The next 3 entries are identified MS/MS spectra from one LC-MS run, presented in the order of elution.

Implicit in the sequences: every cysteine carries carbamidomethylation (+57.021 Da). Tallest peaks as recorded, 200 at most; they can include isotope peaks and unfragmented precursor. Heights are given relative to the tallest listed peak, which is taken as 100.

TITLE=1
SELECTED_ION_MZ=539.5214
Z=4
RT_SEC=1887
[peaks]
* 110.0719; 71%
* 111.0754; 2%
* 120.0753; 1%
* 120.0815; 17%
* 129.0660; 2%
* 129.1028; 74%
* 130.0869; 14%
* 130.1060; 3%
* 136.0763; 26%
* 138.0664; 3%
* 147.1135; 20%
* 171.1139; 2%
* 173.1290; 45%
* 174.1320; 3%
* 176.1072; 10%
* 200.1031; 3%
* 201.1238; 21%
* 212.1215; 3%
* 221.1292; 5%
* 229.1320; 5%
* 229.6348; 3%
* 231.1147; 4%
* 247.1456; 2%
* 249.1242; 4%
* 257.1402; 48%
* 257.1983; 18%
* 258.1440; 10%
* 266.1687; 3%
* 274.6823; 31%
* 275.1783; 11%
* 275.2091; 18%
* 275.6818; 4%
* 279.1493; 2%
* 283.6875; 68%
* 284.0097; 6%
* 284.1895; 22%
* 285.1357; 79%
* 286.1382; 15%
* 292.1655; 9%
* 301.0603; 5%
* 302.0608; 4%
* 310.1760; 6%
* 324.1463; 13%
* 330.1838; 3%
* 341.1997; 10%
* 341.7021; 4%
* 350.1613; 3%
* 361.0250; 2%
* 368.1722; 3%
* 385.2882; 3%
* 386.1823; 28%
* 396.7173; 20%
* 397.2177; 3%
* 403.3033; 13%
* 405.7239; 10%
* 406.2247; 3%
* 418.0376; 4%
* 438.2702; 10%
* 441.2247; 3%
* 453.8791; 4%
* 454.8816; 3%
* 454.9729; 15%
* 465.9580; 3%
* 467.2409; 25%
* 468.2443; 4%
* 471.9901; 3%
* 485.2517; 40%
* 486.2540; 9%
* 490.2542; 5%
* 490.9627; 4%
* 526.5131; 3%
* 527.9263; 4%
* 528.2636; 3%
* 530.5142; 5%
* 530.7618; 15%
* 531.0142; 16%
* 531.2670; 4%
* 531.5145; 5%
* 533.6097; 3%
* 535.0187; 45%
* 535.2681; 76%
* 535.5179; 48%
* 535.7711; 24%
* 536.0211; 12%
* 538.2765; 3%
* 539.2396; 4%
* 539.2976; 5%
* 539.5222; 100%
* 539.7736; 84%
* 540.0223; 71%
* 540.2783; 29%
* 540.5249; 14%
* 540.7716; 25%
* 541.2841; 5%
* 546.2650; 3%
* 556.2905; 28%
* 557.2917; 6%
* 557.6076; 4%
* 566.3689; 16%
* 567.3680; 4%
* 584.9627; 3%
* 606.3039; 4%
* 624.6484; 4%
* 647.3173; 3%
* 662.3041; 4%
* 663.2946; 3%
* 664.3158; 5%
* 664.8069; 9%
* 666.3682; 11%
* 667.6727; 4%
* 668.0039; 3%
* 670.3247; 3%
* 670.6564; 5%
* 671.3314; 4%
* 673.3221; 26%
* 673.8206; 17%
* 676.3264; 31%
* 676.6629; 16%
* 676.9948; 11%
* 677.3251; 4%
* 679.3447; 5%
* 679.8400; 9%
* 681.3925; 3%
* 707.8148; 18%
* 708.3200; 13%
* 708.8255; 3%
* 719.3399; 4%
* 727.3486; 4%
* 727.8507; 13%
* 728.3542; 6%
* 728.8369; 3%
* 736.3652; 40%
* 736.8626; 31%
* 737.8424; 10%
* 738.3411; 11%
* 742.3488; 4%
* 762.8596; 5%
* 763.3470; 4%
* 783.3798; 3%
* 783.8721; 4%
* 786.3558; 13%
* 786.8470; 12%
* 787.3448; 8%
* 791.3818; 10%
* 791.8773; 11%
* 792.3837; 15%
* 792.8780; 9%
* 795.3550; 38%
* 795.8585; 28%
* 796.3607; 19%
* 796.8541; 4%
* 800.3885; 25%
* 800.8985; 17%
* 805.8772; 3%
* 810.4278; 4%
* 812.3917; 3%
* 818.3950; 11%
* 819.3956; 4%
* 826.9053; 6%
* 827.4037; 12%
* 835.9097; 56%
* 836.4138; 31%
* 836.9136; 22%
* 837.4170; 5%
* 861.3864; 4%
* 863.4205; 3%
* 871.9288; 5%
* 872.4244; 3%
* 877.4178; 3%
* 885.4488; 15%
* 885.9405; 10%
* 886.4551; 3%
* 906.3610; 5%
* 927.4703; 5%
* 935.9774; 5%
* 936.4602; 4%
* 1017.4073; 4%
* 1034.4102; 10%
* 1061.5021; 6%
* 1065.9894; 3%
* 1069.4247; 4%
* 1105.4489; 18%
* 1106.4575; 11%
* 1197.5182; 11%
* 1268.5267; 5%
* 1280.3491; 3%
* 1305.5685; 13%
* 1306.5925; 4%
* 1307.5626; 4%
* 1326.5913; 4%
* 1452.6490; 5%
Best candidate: HFTVAQNERFDEDYKKK (confidence 99%)
PTMs: none | Precursor mass error: +3.3 ppm
Explained peaks: immonium H 110.0719 | immonium H 13C 111.0754 | immonium F 120.0815 | y1-H2O 129.1028 | y1-NH3 130.0869 | y1-H2O 13C 130.1060 | immonium Y 136.0763 | y1 147.1135 | int(VA) 171.1139 | int(TV-CO) 173.1290 | int(TV-CO) 13C 174.1320 | int(AQ) 200.1031 | int(TV) 201.1238 | int(FT-CO) 221.1292 | int(FT-H2O) 231.1147 | int(FT) 249.1242 | a2 257.1402 | y2-H2O 257.1983 | a2 13C 258.1440 | y4-NH3²⁺ 275.1783 | y2 275.2091 | y4-NH3²⁺ 13C 275.6818 | y4²⁺ 283.6875 | y4²⁺ 13C 284.1895 | b2 285.1357 | b2 13C 286.1382 | int(YK) 292.1655 | y5²⁺ 341.1997 | y5²⁺ 13C 341.7021 | b3-H2O 368.1722 | b3 386.1823 | y6-H2O²⁺ 396.7173 | y6-H2O²⁺ 13C 397.2177 | y3 403.3033 | y6²⁺ 405.7239 | y6²⁺ 13C 406.2247 | b4-H2O 467.2409 | b4-H2O 13C 468.2443 | b4 485.2517 | b4 13C 486.2540 | parent-H2O⁴⁺ 535.0187 | parent-NH3⁴⁺ 535.2681 | parent-NH3⁴⁺ 13C 535.5179 | parent-NH3⁴⁺ 13C2 535.7711 | parent-NH3⁴⁺ 13C3 536.0211 | parent⁴⁺ 539.5222 | parent⁴⁺ 13C 539.7736 | parent⁴⁺ 13C2 540.0223 | parent⁴⁺ 13C3 540.2783 | b5 556.2905 | b5 13C 557.2917 | y13³⁺ 557.6076 | y4 566.3689 | y4 13C 567.3680 | y9-NH3²⁺ 606.3039 | b11-H2O²⁺ 664.3158 | b11-NH3²⁺ 664.8069 | b16³⁺ 670.3247 | b16³⁺ 13C 670.6564 | b11²⁺ 673.3221 | b11²⁺ 13C 673.8206 | y10²⁺ 679.3447 | y5 681.3925 | y11-NH3²⁺ 727.8507 | y11-NH3²⁺ 13C 728.3542 | b12-H2O²⁺ 728.8369 | y11²⁺ 736.3652 | y11²⁺ 13C 736.8626 | b12²⁺ 737.8424 | b12²⁺ 13C 738.3411 | b13-H2O²⁺ 786.3558 | b13-NH3²⁺ 786.8470 | b13-NH3²⁺ 13C 787.3448 | y12-H2O²⁺ 791.3818 | y12-NH3²⁺ 791.8773 | y12-NH3²⁺ 13C 792.3837 | b13²⁺ 795.3550 | b13²⁺ 13C 795.8585 | b13²⁺ 13C2 796.3607 | y12²⁺ 800.3885 | y13-H2O²⁺ 826.9053 | y13-NH3²⁺ 827.4037 | y13²⁺ 835.9097 | y13²⁺ 13C 836.4138 | y13²⁺ 13C2 836.9136 | y13²⁺ 13C3 837.4170 | y14²⁺ 885.4488 | y15²⁺ 935.9774

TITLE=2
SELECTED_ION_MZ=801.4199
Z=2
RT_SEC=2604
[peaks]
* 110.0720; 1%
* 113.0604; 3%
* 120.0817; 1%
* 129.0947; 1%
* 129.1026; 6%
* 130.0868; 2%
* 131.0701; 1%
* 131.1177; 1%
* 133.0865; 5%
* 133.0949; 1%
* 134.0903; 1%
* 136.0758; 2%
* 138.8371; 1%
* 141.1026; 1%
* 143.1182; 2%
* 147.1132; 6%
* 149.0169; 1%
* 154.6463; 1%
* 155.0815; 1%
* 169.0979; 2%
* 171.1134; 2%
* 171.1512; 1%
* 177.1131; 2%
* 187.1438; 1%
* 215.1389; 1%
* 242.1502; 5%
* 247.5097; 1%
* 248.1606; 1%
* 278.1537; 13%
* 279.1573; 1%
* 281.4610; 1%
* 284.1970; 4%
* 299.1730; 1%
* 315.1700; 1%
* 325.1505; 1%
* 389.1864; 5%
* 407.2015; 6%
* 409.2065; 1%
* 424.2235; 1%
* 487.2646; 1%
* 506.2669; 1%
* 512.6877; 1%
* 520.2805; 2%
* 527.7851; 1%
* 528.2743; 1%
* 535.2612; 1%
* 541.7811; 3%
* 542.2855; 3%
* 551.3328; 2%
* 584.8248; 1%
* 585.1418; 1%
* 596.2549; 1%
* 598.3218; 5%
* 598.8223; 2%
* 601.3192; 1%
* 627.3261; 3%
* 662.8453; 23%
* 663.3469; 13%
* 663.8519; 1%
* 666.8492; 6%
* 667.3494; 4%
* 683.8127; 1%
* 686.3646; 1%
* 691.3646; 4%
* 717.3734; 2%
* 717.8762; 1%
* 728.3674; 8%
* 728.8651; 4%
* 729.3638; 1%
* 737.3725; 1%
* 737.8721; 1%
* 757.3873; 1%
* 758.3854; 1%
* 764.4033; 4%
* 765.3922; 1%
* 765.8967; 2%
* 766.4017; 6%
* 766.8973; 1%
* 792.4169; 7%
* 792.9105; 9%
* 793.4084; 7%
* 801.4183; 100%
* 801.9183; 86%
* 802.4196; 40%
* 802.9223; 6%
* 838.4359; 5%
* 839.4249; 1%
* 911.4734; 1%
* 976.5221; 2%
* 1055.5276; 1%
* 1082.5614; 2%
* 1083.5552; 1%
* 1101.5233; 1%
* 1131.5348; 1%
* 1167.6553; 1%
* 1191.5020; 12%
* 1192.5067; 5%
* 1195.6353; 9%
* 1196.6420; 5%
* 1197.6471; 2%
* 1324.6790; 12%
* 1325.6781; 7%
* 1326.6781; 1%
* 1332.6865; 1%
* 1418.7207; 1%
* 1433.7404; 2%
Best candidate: APTHQRFPFLEMK (confidence 99%)
PTMs: none | Precursor mass error: +4.3 ppm
Explained peaks: immonium H 110.0720 | immonium F 120.0817 | y1-H2O 129.1026 | y1-NH3 130.0868 | a2 141.1026 | y1 147.1132 | b2 169.0979 | a3 242.1502 | y2 278.1537 | y2 13C 279.1573 | y3-H2O 389.1864 | b4 407.2015 | y4 520.2805 | b5 535.2612 | b9²⁺ 541.7811 | b9²⁺ 13C 542.2855 | b10²⁺ 598.3218 | b10²⁺ 13C 598.8223 | b11²⁺ 662.8453 | b11²⁺ 13C 663.3469 | b11²⁺ 13C2 663.8519 | y10²⁺ 666.8492 | y10²⁺ 13C 667.3494 | b6 691.3646 | y11²⁺ 717.3734 | y11²⁺ 13C 717.8762 | b12²⁺ 728.3674 | b12²⁺ 13C 728.8651 | b12²⁺ 13C2 729.3638 | y12-NH3²⁺ 757.3873 | y6 764.4033 | y12²⁺ 765.8967 | parent-H2O²⁺ 792.4169 | parent-NH3²⁺ 792.9105 | parent-NH3²⁺ 13C 793.4084 | parent²⁺ 801.4183 | parent²⁺ 13C 801.9183 | parent²⁺ 13C2 802.4196 | parent²⁺ 13C3 802.9223 | b7 838.4359 | y7 911.4734 | b9 1082.5614 | b9 13C 1083.5552 | b10 1195.6353 | b10 13C 1196.6420 | b10 13C2 1197.6471 | b11 1324.6790 | b11 13C 1325.6781 | b11 13C2 1326.6781 | y10 1332.6865 | y11 1433.7404

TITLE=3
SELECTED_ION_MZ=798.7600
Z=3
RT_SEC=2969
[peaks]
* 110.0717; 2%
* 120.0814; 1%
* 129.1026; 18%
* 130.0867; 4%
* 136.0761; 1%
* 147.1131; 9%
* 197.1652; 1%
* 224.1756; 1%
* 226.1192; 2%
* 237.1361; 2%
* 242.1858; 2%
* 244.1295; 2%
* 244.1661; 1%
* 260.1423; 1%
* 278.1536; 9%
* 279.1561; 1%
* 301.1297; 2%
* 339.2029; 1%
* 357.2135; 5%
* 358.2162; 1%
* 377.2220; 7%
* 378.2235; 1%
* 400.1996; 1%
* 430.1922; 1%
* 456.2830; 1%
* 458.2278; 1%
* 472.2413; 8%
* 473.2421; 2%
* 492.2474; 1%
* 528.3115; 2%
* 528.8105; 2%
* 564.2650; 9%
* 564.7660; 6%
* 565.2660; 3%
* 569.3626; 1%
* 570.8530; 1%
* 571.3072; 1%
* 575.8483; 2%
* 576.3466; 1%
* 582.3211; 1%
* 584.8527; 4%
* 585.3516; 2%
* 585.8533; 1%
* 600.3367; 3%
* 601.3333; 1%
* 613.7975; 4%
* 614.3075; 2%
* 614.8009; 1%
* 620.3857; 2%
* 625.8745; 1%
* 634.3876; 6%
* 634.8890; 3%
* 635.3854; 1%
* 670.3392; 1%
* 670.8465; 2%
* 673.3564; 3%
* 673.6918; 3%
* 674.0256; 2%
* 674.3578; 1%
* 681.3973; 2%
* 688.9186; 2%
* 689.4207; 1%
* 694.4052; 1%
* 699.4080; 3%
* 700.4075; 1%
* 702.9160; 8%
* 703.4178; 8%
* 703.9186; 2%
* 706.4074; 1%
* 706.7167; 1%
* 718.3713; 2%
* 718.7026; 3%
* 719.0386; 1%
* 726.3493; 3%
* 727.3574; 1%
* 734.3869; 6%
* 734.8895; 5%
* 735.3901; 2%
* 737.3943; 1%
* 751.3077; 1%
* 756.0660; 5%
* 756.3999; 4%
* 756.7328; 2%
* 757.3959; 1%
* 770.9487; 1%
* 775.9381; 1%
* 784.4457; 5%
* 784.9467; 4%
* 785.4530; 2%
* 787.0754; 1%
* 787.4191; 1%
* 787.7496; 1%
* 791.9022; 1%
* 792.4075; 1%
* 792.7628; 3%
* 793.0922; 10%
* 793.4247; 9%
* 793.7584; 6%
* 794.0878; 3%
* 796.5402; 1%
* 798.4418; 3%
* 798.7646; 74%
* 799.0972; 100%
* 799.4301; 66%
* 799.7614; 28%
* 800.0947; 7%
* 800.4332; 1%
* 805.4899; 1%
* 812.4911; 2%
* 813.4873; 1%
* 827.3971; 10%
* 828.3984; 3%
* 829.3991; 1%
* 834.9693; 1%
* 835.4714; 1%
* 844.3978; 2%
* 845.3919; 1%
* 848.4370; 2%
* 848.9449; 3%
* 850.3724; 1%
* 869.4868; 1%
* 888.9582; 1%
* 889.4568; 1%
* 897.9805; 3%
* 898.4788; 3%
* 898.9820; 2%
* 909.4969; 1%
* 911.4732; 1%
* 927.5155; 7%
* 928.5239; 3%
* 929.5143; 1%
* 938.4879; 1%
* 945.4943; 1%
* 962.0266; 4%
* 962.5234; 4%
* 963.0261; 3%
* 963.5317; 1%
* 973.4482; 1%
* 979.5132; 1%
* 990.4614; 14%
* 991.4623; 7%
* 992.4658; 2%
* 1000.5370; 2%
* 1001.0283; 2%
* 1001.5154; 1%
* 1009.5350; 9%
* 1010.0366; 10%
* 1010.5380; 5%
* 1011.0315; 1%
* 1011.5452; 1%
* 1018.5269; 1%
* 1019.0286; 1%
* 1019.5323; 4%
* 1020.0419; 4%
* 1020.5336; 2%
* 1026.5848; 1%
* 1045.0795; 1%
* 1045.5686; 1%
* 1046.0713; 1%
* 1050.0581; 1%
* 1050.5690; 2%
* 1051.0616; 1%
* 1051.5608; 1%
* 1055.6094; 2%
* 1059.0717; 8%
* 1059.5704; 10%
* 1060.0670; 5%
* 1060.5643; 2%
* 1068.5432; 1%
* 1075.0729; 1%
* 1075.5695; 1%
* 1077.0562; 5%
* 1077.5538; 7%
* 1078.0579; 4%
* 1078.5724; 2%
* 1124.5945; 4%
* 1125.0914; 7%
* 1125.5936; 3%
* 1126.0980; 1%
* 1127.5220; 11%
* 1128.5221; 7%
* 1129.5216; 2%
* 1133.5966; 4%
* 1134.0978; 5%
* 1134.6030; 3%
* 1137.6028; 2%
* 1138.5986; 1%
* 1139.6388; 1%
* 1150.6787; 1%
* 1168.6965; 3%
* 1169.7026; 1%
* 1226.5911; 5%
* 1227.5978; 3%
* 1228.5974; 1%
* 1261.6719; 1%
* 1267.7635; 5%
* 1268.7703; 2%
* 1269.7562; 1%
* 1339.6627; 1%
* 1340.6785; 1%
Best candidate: KLDDKVLDKIVHYTSFDVMK (confidence 90%)
PTMs: none | Precursor mass error: -3.5 ppm
Explained peaks: immonium H 110.0717 | immonium F 120.0814 | y1-H2O 129.1026 | y1-NH3 130.0867 | immonium Y 136.0761 | y1 147.1131 | b2-H2O 224.1756 | int(VH) 237.1361 | b2 242.1858 | int(DK) 244.1295 | y2-H2O 260.1423 | y2 278.1536 | y2 13C 279.1561 | int(HY) 301.1297 | b3-H2O 339.2029 | b3 357.2135 | b3 13C 358.2162 | y3 377.2220 | y3 13C 378.2235 | int(VHY) 400.1996 | int(DKVL) 456.2830 | int(DDKV) 458.2278 | b4 472.2413 | b4 13C 473.2421 | y4 492.2474 | b9²⁺ 528.3115 | b9²⁺ 13C 528.8105 | y9²⁺ 564.2650 | y9²⁺ 13C 564.7660 | y9²⁺ 13C2 565.2660 | b10-H2O²⁺ 575.8483 | b10-H2O²⁺ 13C 576.3466 | b5-H2O 582.3211 | b10²⁺ 584.8527 | b10²⁺ 13C 585.3516 | b10²⁺ 13C2 585.8533 | b5 600.3367 | y10²⁺ 613.7975 | b11-NH3²⁺ 625.8745 | b11²⁺ 634.3876 | b11²⁺ 13C 634.8890 | b11²⁺ 13C2 635.3854 | y11²⁺ 670.3392 | b6-H2O 681.3973 | b12-NH3²⁺ 694.4052 | b6 699.4080 | b6 13C 700.4075 | b12²⁺ 702.9160 | b12²⁺ 13C 703.4178 | b12²⁺ 13C2 703.9186 | y18³⁺ 718.3713 | y18³⁺ 13C 718.7026 | y18³⁺ 13C2 719.0386 | y6 726.3493 | y6 13C 727.3574 | y12²⁺ 734.3869 | y12²⁺ 13C 734.8895 | y12²⁺ 13C2 735.3901 | y19³⁺ 756.0660 | y19³⁺ 13C 756.3999 | y19³⁺ 13C2 756.7328 | b13-NH3²⁺ 775.9381 | b13²⁺ 784.4457 | b13²⁺ 13C 784.9467 | b13²⁺ 13C2 785.4530 | y13²⁺ 791.9022 | y13²⁺ 13C 792.4075 | parent-H2O³⁺ 792.7628 | parent-NH3³⁺ 793.0922 | parent-NH3³⁺ 13C 793.4247 | parent-NH3³⁺ 13C2 793.7584 | parent-NH3³⁺ 13C3 794.0878 | parent³⁺ 798.7646 | parent³⁺ 13C 799.0972 | parent³⁺ 13C2 799.4301 | parent³⁺ 13C3 799.7614 | b7 812.4911 | b7 13C 813.4873 | y7 827.3971 | y7 13C 828.3984 | y7 13C2 829.3991 | b14²⁺ 834.9693 | b14²⁺ 13C 835.4714 | y14²⁺ 848.4370 | y14²⁺ 13C 848.9449 | b15-H2O²⁺ 869.4868 | y15²⁺ 897.9805 | y15²⁺ 13C 898.4788 | y15²⁺ 13C2 898.9820 | b8-H2O 909.4969 | b8 927.5155 | b8 13C 928.5239 | y16²⁺ 962.0266 | y16²⁺ 13C 962.5234 | y16²⁺ 13C2 963.0261 | y16²⁺ 13C3 963.5317 | y8 990.4614 | y8 13C 991.4623 | y8 13C2 992.4658 | b17-H2O²⁺ 1000.5370 | b17²⁺ 1009.5350 | b17²⁺ 13C 1010.0366 | b17²⁺ 13C2 1010.5380 | b17²⁺ 13C3 1011.0315 | y17²⁺ 1019.5323 | y17²⁺ 13C 1020.0419 | b18-H2O²⁺ 1050.0581 | b18-H2O²⁺ 13C 1050.5690 | b18-H2O²⁺ 13C2 1051.0616 | b18-H2O²⁺ 13C3 1051.5608 | b9 1055.6094 | b18²⁺ 1059.0717 | b18²⁺ 13C 1059.5704 | b18²⁺ 13C2 1060.0670 | b18²⁺ 13C3 1060.5643 | y18-NH3²⁺ 1068.5432 | y18²⁺ 1077.0562 | y18²⁺ 13C 1077.5538 | y18²⁺ 13C2 1078.0579 | b19²⁺ 1124.5945 | y19-NH3²⁺ 1125.0914 | y19-NH3²⁺ 13C 1125.5936 | y19-NH3²⁺ 13C2 1126.0980 | y9 1127.5220 | y9 13C 1128.5221 | y9 13C2 1129.5216 | y19²⁺ 1133.5966 | y19²⁺ 13C 1134.0978 | y19²⁺ 13C2 1134.6030 | b10-H2O 1150.6787 | b10 1168.6965 | b10 13C 1169.7026 | y10 1226.5911 | y10 13C 1227.5978 | y10 13C2 1228.5974 | b11 1267.7635 | b11 13C 1268.7703 | y11 1339.6627

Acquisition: Source species: Homo sapiens. For digestion, trypsin was used. Peptide fragmentation: HCD.